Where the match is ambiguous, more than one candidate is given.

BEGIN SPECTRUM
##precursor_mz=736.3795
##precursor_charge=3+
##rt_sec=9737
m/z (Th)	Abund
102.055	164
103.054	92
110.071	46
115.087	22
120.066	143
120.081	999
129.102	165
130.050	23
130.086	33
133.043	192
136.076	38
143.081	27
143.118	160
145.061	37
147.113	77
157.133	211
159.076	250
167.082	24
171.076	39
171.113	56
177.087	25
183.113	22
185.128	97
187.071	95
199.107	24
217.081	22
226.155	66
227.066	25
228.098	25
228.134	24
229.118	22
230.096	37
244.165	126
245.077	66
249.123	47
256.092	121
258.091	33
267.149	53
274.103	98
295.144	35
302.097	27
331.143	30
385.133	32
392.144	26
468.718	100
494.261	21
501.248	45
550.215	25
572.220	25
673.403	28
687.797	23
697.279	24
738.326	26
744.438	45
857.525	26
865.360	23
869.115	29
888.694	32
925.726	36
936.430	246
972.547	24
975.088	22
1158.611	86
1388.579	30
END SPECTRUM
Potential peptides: {"KLNVAFALDEGLPTDEEAFK": 0.99}
Modifications: none | Elemental formula: C100H155N23O33 | Bonds covered: 10 of 19 | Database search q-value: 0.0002 | Source protein: N-acyl-aliphatic-L-amino acid amidohydrolase (Bm17575, A0A4E9FDX0)
Annotated peaks: 147.113 y1, 183.113 y3 2+, 494.261 y4, 738.326 y6, 936.430 y8, 468.718 y8 2+, 673.403 b6, 744.438 b7, 857.525 b8, 972.547 b9, 1158.611 b11, 129.102 y1-H2O, 130.086 y1-NH3, 302.097 int. DEG, 572.220 int. PTDEE, 102.055 imm E, 120.081 imm F

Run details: Taxon: Brugia malayi. The sample: material: whole worms; time: adult male; treatment: PNGase F deglycosylation in 18O water; extract: total tryptic peptides (no enrichment). Protease for the digest: trypsin. The mass spectrometer used for acquisition was Q Exactive.